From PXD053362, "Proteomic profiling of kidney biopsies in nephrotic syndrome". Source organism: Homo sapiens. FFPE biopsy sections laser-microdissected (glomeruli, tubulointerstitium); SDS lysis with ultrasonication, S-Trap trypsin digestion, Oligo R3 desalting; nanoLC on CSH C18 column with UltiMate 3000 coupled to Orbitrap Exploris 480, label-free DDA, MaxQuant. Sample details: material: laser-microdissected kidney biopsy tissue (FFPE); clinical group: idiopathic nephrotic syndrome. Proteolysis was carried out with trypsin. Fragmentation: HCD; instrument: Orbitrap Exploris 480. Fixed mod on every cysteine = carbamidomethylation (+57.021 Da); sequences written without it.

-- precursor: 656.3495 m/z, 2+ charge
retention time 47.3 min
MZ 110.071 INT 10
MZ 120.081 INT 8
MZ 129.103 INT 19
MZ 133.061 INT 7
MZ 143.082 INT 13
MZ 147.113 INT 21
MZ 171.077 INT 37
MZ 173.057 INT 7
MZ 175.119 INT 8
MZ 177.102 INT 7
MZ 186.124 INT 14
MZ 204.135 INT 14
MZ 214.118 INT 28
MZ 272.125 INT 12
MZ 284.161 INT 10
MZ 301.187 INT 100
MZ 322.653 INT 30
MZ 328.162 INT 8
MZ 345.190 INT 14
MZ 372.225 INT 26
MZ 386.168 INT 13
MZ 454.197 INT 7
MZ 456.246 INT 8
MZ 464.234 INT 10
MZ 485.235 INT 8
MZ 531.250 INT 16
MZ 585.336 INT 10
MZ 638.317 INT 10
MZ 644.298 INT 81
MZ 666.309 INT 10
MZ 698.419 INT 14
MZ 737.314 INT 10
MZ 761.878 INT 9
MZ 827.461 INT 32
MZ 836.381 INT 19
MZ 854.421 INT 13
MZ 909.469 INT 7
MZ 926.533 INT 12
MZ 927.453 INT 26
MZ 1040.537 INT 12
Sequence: GDVNVEINVAPGK
Reliability: confident
Chemical formula: C56H94N16O20; Calculated monoisotopic mass: 1310.6830 Da; Share of listed intensity explained: 44%; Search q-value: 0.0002; From protein: Keratin, type I cytoskeletal 9 (KRT9, P35527); Position in protein: 305-317; Organism: Homo sapiens; Termini: one end was not made by the enzyme
Fragment annotation:
129.103  y1-18
147.113  y1
173.057  b2
186.124  y2-18
204.135  y2
272.125  b3
284.161  y3-17
301.187  y3
372.225  y4
386.168  b4
456.246  internal NVEI
485.235  b5
585.336  y6
698.419  y7
827.461  y8
926.533  y9